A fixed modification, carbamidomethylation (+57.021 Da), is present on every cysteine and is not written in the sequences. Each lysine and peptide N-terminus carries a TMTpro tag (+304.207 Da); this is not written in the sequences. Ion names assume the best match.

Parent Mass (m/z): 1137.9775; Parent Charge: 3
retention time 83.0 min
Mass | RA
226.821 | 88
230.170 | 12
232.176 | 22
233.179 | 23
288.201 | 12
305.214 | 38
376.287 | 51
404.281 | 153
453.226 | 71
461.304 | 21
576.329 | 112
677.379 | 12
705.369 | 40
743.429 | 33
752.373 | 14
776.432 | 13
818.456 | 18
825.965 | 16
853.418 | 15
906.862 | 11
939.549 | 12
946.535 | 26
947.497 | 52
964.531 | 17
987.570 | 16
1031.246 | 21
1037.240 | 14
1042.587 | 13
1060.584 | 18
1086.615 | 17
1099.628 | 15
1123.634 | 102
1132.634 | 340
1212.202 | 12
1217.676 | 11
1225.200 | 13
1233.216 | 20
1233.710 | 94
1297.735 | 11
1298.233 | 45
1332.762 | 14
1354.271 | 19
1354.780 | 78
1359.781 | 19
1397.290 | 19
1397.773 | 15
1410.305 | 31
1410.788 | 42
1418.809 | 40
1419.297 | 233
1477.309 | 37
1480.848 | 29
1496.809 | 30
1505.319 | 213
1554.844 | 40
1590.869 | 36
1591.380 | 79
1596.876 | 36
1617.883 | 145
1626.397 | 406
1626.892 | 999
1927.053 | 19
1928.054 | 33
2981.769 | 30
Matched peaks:
- 453.226: y3+
- 752.373: y6+
- 853.418: y7+
- 1233.216: y19++
- 1297.735: y20++
- 1354.271: y21++
- 1418.809: y22++
- 404.281: b1+
- 461.304: b2+
- 576.329: b3+
- 705.369: b4+
- 818.456: b5+
- 947.497: b6+
- 1060.584: b7+
- 376.287: a1+
- 677.379: a4+
- 305.214: intact tag
Proposed peptide: VGDEIEIIGIRPTQKTTVTGIEMFR (90%)
Modifications: only the fixed ones; Chemical formula: C139[13C]14H257N35[15N]4O45S; Theoretical neutral mass: 3410.9093 Da; Mass error: +0.4 ppm; Share of listed intensity explained: 16%; Source protein: Elongation factor Tu (tuf, A0A150WGC6); Protein's organism: Bdellovibrio bacteriovorus; Neutral mass: 3410.911 Da; Residues whose order the peaks leave open: I8-V18, G20-E22, M23-R25

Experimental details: Biological source: Bdellovibrio bacteriovorus HD100. Recorded for this sample: strain: HD100 and K-12 MG1655; material: cell pellet; genotype: wild type; medium: Ca/HEPES buffer. Cleavage enzyme: trypsin. Which instrument? Orbitrap Fusion Lumos.